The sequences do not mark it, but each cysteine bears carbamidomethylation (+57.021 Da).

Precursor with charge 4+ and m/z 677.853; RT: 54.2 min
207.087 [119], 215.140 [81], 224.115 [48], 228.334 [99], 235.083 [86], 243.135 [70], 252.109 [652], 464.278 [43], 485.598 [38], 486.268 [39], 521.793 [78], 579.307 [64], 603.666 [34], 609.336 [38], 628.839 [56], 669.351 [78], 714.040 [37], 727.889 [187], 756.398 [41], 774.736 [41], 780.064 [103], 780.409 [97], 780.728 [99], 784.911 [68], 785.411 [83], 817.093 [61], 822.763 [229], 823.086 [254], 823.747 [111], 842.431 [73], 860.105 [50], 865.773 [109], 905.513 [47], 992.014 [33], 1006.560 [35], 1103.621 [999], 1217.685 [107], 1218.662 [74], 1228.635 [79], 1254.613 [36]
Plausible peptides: {"IEQAQRWIDNPTVDDRGVGQAAIR": 0.99}
Explained intensity: 30%; Bond coverage: 12 of 23; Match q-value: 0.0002; Precursor neutral mass: 2707.383 Da
Interpreted peaks:
- 215.140: a2
- 243.135: b2
- 464.278: y9^2
- 485.598: y14^3
- 521.793: y10^2
- 579.307: y11^2
- 628.839: y12^2
- 727.889: y14^2
- 756.398: y20^3
- 780.064: y21^3
- 784.911: y15^2
- 785.411: y15^2 M+1
- 822.763: y22^3
- 842.431: y16^2
- 865.773: y23^3
- 992.014: y18^2
- 1254.613: b10

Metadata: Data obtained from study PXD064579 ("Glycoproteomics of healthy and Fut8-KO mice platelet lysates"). The sample was sourced from Mus musculus. Recorded for this sample: material: platelet lysate; extract: HILIC glycopeptide enrichment of tryptic peptides. Enzyme: trypsin. Peptides were fragmented with HCD and the spectra were recorded on Orbitrap Exploris 480.